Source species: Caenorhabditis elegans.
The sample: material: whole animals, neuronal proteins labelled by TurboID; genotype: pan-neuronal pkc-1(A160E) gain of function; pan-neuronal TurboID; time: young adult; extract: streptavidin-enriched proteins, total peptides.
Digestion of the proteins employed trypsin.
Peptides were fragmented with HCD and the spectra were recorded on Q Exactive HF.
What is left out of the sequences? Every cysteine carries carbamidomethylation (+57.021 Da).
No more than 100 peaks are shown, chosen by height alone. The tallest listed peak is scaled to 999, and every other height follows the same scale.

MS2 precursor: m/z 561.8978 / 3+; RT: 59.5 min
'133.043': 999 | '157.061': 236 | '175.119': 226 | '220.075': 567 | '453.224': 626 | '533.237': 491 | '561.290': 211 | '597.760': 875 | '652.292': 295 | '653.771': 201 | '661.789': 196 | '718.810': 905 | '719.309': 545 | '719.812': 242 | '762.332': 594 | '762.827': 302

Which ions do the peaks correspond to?
133.043 a1 | 718.810 y11++ | 597.760 y9++ | 453.224 y7++ | 762.332 y12++ | 220.075 a2 | 719.309 y11++ 13C | 533.237 y8++ | 762.827 y12++ 13C | 652.292 y5 | 719.812 y11++ 13C2 | 175.119 y1 | 661.789 y10++

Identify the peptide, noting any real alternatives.
CSNQECPRPGCYR [99%]